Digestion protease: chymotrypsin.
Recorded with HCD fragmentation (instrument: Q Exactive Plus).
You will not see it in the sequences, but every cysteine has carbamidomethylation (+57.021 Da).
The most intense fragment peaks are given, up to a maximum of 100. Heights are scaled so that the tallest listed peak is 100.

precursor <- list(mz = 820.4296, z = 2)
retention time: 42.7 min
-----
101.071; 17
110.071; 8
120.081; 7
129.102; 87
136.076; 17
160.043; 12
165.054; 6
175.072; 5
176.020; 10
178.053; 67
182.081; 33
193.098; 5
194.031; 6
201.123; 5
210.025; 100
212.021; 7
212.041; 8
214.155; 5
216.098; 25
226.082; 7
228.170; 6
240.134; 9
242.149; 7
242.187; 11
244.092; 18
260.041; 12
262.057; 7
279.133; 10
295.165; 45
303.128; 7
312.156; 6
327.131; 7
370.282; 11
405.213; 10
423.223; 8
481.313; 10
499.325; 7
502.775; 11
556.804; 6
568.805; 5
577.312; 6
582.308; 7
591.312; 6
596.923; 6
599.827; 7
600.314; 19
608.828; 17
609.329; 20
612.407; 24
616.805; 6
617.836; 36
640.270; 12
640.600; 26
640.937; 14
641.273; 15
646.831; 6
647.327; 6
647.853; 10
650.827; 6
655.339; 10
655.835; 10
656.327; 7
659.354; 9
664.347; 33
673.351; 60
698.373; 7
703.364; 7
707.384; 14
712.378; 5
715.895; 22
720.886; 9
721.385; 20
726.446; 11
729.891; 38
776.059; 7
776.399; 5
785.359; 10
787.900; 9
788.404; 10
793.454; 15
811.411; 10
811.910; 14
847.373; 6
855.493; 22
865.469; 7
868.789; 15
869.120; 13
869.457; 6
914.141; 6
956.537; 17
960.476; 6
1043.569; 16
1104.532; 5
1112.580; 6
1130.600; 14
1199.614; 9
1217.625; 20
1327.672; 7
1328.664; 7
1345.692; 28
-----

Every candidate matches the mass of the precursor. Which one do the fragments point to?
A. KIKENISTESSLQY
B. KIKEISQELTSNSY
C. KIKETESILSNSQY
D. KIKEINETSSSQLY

D, which is KIKEINETSSSQLY. Ion matches (b and y): 11 for A, 7 for B, 5 for C and 18 for D.

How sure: very strong
Annotated peaks: 101.071 [imm Q]; 136.076 [imm Y]; 182.081 [y1]; 242.187 [b2]; 295.165 [y2]; 303.128 [int(SSQ)]; 370.282 [b3]; 405.213 [y3-H2O]; 423.223 [y3]; 481.313 [b4-H2O]; 499.325 [b4]; 556.804 [b10-H2O++]; 600.314 [b11-H2O++]; 609.329 [b11++]; 612.407 [b5]; 664.347 [b12-H2O++]; 673.351 [b12++]; 720.886 [b13-H2O++]; 721.385 [b13-NH3++]; 726.446 [b6]; 729.891 [b13++]; 785.359 [y7]; 811.910 [parent-NH3++]; 855.493 [b7]; 956.537 [b8]; 1043.569 [b9]; 1112.580 [b10-H2O]; 1130.600 [b10]; 1199.614 [b11-H2O]; 1217.625 [b11]; 1327.672 [b12-H2O]; 1328.664 [b12-NH3]; 1345.692 [b12]